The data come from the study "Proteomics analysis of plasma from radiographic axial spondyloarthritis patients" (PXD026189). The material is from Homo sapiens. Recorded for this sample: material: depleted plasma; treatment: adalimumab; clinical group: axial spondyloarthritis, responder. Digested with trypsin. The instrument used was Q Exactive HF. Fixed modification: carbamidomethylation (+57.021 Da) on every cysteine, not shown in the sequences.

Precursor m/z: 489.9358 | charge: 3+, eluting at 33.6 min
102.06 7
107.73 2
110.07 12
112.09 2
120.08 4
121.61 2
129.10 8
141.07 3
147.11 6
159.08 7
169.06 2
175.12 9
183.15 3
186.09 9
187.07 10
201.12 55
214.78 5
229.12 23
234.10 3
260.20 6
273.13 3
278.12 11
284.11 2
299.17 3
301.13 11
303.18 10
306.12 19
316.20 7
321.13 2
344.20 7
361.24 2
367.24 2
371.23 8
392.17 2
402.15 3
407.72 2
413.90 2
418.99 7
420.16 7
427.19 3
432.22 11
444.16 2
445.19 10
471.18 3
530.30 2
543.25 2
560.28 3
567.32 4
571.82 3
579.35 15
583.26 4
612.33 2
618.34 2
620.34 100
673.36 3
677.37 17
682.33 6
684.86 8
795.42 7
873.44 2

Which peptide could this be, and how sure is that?
VEPLRAELQEGAR
Estimated confidence: 99%

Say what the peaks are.
175.12 = y1, 303.18 = y3, 432.22 = y4, 560.28 = y5, 673.36 = y6, 873.44 = y8, 571.82 = y10(2+), 620.34 = y11(2+), 413.90 = y11(3+), 684.86 = y12(2+), 229.12 = b2, 543.25 = y5-17, 201.12 = a2, 159.08 = internal-EG-28, 169.06 = internal-EG-18, 187.07 = internal-EG, 567.32 = internal-PLRAE, 102.06 = imm(E), 112.09 = imm(R-17)